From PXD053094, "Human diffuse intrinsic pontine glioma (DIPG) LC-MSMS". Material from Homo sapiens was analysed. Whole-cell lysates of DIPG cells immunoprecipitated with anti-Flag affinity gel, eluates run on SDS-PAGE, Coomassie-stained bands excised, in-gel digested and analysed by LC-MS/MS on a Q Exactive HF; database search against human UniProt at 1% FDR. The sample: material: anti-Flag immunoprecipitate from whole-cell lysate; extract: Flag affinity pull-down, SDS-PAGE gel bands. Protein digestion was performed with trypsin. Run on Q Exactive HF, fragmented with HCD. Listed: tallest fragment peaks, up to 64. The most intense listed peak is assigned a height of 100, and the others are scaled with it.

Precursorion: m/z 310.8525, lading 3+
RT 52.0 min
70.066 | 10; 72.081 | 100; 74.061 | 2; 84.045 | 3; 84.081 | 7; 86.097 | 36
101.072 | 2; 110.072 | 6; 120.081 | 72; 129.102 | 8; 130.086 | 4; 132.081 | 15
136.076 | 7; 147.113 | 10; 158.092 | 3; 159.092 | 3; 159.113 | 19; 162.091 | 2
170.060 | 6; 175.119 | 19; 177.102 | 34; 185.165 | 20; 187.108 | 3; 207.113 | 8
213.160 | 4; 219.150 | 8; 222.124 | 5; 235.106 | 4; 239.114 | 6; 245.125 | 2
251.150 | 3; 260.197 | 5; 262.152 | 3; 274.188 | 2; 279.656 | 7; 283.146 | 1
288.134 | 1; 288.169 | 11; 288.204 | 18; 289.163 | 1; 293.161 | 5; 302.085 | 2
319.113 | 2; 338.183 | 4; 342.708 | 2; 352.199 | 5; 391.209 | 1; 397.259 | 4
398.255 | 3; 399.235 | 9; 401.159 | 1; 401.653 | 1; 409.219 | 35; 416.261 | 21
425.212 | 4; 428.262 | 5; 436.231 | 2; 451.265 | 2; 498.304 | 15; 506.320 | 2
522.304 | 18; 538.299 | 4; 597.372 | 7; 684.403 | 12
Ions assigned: 147.11 is y(1) | 74.06 is y(1)^2 | 260.20 is y(2) | 397.26 is y(3) | 498.30 is y(4) | 597.37 is y(5) | 684.40 is y(6) | 342.71 is y(6)^2 | 129.10 is y(1)-H2O | 130.09 is y(1)-NH3 | 219.15 is a(2) | 159.11 is internal SV-CO | 187.11 is internal SV | 207.11 is internal FS-CO | 235.11 is internal FS | 239.11 is internal TH | 251.15 is internal HI | 338.18 is internal VTH | 352.20 is internal THI | 425.21 is internal SVTH | 451.27 is internal VTHI | 72.08 is imm V | 84.08 is imm K-NH3 | 86.10 is imm L/I | 110.07 is imm H | 120.08 is imm F
Shortlist: {"VFSVTHIK": "firm"}
Cleavages seen: 6 of 7
From protein: Synaptic vesicle glycoprotein 2A (SV2A, Q7L0J3)
Species: Homo sapiens
Neutral mass: 929.536 Da
Order not shown by the fragments: V1-F2